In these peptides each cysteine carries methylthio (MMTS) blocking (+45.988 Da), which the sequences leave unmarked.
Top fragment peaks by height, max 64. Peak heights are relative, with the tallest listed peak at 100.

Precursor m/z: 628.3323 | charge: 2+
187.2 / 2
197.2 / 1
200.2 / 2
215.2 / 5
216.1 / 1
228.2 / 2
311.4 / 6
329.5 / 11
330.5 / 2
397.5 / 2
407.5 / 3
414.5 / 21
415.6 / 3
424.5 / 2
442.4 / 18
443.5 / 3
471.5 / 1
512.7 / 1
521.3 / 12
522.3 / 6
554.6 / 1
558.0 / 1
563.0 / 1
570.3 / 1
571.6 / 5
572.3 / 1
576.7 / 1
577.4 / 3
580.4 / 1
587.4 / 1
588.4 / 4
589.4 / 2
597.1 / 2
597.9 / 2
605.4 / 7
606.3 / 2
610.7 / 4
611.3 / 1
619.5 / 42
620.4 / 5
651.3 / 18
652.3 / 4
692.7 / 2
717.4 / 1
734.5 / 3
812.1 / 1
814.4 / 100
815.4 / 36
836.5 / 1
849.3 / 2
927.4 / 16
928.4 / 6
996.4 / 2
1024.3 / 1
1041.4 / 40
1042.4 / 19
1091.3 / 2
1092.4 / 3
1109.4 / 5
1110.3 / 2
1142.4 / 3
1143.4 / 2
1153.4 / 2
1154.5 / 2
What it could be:
1. LTNIYEDFIK | 99%
Molecular formula: C59H90N12O18
Precursor error: +0.4 ppm
Matched intensity: 84%
Backbone bonds with an ion: 7 of 9
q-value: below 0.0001
Organism: Bemisia tabaci
Measured neutral mass: 1254.650 Da
Stretches of unproven order: D7-I9
Matched peaks: 651.3 is y5 | 814.4 is y6 +Y | 927.4 is y7 +I | 1041.4 is y8 +N | 521.3 is y8++ | 1142.4 is y9 +T | 215.2 is b2 +LT | 329.5 is b3 +N | 442.4 is b4 +I | 605.4 is b5 +Y | 734.5 is b6 +E | 1109.4 is b9 +DFI | 311.4 is b3-H2O | 588.4 is b5-NH3 | 1092.4 is b9-NH3 | 414.5 is a4 | 577.4 is a5 | 619.5 is p-H2O++ | 443.5 is b4 isotope | 589.4 is b5-NH3 isotope | 606.3 is b5 isotope | 652.3 is y5 isotope | 815.4 is y6 isotope | 928.4 is y7 isotope | 1042.4 is y8 isotope | 1110.3 is b9 isotope | 1143.4 is y9 isotope

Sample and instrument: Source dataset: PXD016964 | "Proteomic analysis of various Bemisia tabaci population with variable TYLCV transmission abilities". Taxonomy: Bemisia tabaci. The sample: material: whole adult insects; medium: cotton seedlings. Proteins were digested with trypsin. Which instrument? LTQ Orbitrap Velos. MS2 resolution: low (0.5 m/z tolerance).